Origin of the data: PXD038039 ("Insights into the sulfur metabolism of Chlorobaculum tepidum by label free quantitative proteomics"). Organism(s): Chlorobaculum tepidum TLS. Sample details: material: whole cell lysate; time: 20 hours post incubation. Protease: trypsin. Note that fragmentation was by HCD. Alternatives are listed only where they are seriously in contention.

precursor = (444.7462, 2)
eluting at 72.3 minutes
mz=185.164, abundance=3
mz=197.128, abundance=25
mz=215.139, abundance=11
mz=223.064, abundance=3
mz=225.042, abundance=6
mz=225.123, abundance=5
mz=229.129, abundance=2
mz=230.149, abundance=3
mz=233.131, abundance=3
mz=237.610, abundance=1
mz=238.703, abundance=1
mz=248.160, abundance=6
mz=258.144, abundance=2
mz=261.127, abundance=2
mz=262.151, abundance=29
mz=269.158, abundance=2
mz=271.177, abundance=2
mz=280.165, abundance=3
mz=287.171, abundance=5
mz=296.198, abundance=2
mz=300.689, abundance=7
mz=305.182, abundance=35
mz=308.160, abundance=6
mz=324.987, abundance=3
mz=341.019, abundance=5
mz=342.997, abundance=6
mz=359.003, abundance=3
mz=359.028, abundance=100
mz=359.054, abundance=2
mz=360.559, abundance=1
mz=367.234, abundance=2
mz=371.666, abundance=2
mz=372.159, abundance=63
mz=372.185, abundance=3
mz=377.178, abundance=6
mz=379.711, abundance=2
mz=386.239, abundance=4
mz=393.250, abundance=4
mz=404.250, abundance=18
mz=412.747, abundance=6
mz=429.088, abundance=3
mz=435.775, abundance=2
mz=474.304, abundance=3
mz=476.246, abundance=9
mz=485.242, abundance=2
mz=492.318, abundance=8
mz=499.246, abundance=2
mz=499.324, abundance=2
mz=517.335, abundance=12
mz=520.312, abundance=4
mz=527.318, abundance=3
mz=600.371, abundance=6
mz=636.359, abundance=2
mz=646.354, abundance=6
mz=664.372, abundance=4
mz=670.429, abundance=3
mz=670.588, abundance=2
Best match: [Glu->pyro-Glu]-EIM[Oxidation]LVGTK
Certainty: fair, 75%
Peak identities:
248.160 → y2
305.182 → y3
404.250 → y4
517.335 → y5
664.372 → y6
225.123 → b2
372.159 → b3
485.242 → b4
230.149 → y2-18
287.171 → y3-18
386.239 → y4-18
499.324 → y5-18
600.371 → y6-64
646.354 → y6-18
308.160 → b3-64
520.312 → b5-64
197.128 → a2
412.747 → parent-64^2+
233.131 → internal IM[Oxidation]-28
258.144 → internal VGT
261.127 → internal IM[Oxidation]